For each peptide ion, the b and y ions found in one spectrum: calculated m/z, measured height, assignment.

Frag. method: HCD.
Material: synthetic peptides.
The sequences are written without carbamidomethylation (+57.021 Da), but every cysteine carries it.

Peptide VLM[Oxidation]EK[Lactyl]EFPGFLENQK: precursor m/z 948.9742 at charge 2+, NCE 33
147.113,15 "y1" / 213.160,16 "b2" /
360.195,11 "b3" / 389.214,22 "y3" /
489.238,4 "b4" / 518.257,20 "y4" /
631.341,19 "y5" / 778.409,5 "y6" /
818.396,5 "b6" / 835.431,8 "y7" /
932.484,100 "y8" / 965.465,4 "b7" /
1062.518,11 "b8" / 1079.552,37 "y9" /
1119.539,29 "b9" / 1208.595,32 "y10" /
1408.711,16 "y11" / 1537.753,4 "y12"

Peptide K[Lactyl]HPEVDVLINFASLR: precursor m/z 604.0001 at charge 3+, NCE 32
175.119,13 "y1" / 288.203,1 "y2" /
338.182,14 "b2" / 354.195,4 "y6²⁺" /
375.235,30 "y3" / 389.690,6 "b6²⁺" /
435.235,1 "b3" / 439.224,3 "b7²⁺" /
446.272,48 "y4" / 495.766,7 "b8²⁺" /
552.308,4 "b9²⁺" / 564.278,10 "b4" /
593.341,26 "y5" / 609.330,2 "b10²⁺" /
663.346,1 "b5" / 707.383,100 "y6" /
778.373,40 "b6" / 820.468,47 "y7" /
877.441,51 "b7" / 933.552,5 "y8" /
990.525,49 "b8" / 1217.652,1 "b10"

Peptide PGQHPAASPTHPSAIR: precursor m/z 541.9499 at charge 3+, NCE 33
175.119,15 "y1" / 272.166,9 "y5²⁺" /
283.140,18 "b3" / 340.696,16 "y6²⁺" /
359.240,4 "y3" / 420.199,16 "b4" /
439.746,12 "y8²⁺" / 446.272,8 "y4" /
483.262,6 "y9²⁺" / 518.780,8 "y10²⁺" /
541.262,9 "b11²⁺" / 543.325,100 "y5" /
554.299,10 "y11²⁺" / 602.825,32 "y12²⁺" /
659.326,7 "b7" / 680.384,10 "y6" /
746.358,15 "b8" / 878.484,19 "y8" /
944.458,10 "b10" / 965.516,9 "y9" /
1036.553,6 "y10" / 1107.591,5 "y11" /
1204.643,5 "y12"